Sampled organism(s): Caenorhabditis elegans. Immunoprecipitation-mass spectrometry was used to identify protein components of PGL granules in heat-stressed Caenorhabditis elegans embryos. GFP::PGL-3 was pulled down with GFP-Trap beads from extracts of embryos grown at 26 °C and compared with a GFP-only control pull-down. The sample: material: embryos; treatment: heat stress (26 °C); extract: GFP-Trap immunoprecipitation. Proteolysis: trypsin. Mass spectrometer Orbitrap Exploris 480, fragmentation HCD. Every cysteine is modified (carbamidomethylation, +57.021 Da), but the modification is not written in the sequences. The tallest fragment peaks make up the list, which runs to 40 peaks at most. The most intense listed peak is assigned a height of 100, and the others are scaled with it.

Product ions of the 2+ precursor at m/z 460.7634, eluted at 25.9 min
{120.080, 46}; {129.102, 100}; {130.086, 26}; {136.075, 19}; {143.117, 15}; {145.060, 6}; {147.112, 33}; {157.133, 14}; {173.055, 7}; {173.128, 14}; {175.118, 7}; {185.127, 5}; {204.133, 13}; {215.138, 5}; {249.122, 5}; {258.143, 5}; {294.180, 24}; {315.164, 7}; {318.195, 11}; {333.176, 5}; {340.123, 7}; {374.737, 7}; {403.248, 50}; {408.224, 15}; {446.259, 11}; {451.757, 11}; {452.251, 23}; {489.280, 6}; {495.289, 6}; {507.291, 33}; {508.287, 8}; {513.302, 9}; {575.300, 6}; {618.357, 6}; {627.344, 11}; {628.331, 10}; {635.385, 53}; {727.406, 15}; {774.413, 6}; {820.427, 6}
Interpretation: N[Deamidated]GIKVNFK (very strong, 99%)
Modifications: deamidation on N1 | Formula: C42H69N11O12 | Calculated monoisotopic mass: 919.5127 Da | Protein: Green fluorescent protein (GFP, P42212) | Stretches of unproven order: none
Annotated peaks: F immonium at 120.080 | y(1)-H2O at 129.102 | y(1)-NH3 at 130.086 | a(2) at 145.060 | y(1) at 147.112 | b(2) at 173.055 | a(3) at 258.143 | y(2) at 294.180 | y(5)++ at 318.195 | y(6)++ at 374.737 | y(7)++ at 403.248 | y(3) at 408.224 | precursor-H2O++ at 451.757 | precursor-NH3++ at 452.251 | y(4)-H2O at 489.280 | b(5)-H2O at 495.289 | y(4) at 507.291 | b(5) at 513.302 | y(5)-NH3 at 618.357 | b(6) at 627.344 | y(5) at 635.385 | b(7) at 774.413